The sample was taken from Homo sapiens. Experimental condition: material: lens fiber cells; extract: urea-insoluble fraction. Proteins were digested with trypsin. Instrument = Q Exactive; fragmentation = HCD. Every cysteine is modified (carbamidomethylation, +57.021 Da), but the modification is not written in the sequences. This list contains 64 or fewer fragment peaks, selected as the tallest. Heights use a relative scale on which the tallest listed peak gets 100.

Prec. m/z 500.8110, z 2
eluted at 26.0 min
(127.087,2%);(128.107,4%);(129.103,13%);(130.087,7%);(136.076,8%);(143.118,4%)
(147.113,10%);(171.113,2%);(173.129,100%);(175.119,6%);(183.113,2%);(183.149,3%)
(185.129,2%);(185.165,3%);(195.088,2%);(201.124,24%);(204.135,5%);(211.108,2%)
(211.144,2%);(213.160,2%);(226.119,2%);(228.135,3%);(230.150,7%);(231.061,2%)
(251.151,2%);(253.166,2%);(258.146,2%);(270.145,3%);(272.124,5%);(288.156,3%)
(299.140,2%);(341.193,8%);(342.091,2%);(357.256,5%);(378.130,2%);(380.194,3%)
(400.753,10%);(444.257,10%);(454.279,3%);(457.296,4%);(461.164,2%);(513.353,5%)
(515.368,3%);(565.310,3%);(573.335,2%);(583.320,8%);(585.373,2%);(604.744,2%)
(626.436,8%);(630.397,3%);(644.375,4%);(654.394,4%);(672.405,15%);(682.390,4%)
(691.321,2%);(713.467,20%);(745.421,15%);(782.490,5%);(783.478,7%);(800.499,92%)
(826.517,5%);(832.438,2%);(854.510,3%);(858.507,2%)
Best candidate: SLSSLRPIK
Posterior probability: 0.99
Error: -0.2 ppm
Explained intensity: 68%
Backbone bonds with an ion: 7 of 8
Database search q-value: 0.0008
From protein: Beta-crystallin B2 (CRYBB2, P43320)
Protein's organism: Homo sapiens
Neutral mass: 999.607 Da
Termini: one end was not made by the enzyme
Order not fixed by the main ion series: P7-I8
Interpreted peaks: 147.11 = y1, 513.35 = y4, 626.44 = y5, 713.47 = y6, 800.50 = y7, 400.75 = y7^2, 457.30 = y8^2, 201.12 = b2, 288.16 = b3, 644.38 = b6, 854.51 = b8, 129.10 = y1-H2O, 130.09 = y1-NH3, 782.49 = y7-H2O, 783.48 = y7-NH3, 183.11 = b2-H2O, 270.15 = b3-H2O, 173.13 = a2, 826.52 = a8, 183.15 = int(PI-CO), 211.14 = int(PI), 444.26 = int(SSLR), 454.28 = int(SLRP)